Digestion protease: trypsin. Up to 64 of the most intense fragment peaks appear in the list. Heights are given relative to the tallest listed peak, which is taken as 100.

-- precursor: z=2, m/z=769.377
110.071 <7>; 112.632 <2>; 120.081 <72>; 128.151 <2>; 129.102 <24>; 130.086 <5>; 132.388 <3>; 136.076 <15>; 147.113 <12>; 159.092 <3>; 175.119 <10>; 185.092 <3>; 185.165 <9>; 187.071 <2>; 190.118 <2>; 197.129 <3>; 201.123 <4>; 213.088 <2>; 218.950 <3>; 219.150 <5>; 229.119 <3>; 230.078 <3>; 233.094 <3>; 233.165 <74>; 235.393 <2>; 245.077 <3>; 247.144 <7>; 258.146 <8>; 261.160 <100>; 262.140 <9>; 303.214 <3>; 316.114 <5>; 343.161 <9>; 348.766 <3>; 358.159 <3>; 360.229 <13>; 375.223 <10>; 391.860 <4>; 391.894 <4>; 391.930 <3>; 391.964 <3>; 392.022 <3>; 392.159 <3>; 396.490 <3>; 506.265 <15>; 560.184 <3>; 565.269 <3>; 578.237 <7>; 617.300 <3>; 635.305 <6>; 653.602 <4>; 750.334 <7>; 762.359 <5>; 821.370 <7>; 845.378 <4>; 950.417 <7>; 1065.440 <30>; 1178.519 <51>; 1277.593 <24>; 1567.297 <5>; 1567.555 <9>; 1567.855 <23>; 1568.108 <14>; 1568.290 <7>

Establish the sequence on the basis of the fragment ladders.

The precursor appears at m/z 769.377 with charge 2+; its neutral mass is 1536.739 Da.

y series, reading in from the C-terminus, initial value water plus a proton (19.018):
y1 147.113: +128.095 = K
y2 262.140: +115.027 = D
y3 375.223: +113.083 = L/I
y4 506.265: +131.042 = M
y5 635.305: +129.040 = E
y6 750.334: +115.029 = D
y7 821.370: +71.036 = A
y8 950.417: +129.047 = E
y9 1065.440: +115.023 = D
y10 1178.519: +113.079 = L/I
y11 1277.593: +99.074 = V
Intact peptide (MH+) less the final y ion: 260.15 = a gap that fits F + L/I (order open)

We read the b series from the N-terminus, starting from a proton (1.007):
b2 261.160: +260.153 = a gap that fits F + L/I (order open)
b3 360.229: +99.069 = V

Combined: <260.153>VLDEADEMLDK. These steps give only the mass of each gap. Each L may be isoleucine.

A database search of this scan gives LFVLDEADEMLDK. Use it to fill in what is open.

- LF: calculated 260.152, observed 260.153
Its calculated mass is 1536.738 Da, and the precursor gives 1536.739.

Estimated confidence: 0.99
Explained peaks:
120.08  imm F
129.10  y1-H2O
130.09  y1-NH3
147.11  y1
187.07  AD internal
201.12  LD-CO internal
219.15  FV-CO internal
229.12  LD internal
233.17  a2
245.08  DE internal
247.14  FV internal
261.16  b2
262.14  y2
316.11  DEA internal
358.16  LDE internal
360.23  b3
375.22  y3
506.27  y4
617.30  y5-H2O
635.31  y5
750.33  y6
821.37  y7
950.42  y8
1065.44  y9
1178.52  y10
1277.59  y11